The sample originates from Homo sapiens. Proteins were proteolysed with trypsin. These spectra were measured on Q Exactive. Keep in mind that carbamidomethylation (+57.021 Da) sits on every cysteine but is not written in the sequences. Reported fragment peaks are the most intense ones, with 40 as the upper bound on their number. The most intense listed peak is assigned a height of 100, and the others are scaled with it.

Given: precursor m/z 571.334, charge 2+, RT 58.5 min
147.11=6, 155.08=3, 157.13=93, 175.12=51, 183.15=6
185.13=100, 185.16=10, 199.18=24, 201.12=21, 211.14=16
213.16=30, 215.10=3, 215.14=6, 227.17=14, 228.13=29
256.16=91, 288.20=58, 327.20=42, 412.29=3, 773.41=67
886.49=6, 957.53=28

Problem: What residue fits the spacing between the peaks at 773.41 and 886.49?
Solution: Here the gap is 113.08, a match for leucine or isoleucine (L/I) with its residue mass of 113.08.

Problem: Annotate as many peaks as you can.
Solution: y1 175.12 | y2 288.20 | y7 773.41 | y8 886.49 | y9 957.53 | b2 185.13 | b3 256.16 | a2 157.13

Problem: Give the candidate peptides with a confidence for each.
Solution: ALALGALQ[+0.9840]N[+0.9840]IR
ID confidence: fairly high, 95%

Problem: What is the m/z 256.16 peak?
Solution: Ion b3 is the peak at m/z 256.16: the first 3 residues (ALA), charge 1+.

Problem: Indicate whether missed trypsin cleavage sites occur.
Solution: No, none.

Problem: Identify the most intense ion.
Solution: Assignment for m/z 185.13: b2, i.e. the first 2 residues (AL), charge 1+.

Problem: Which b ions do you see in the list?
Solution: b2 and b3.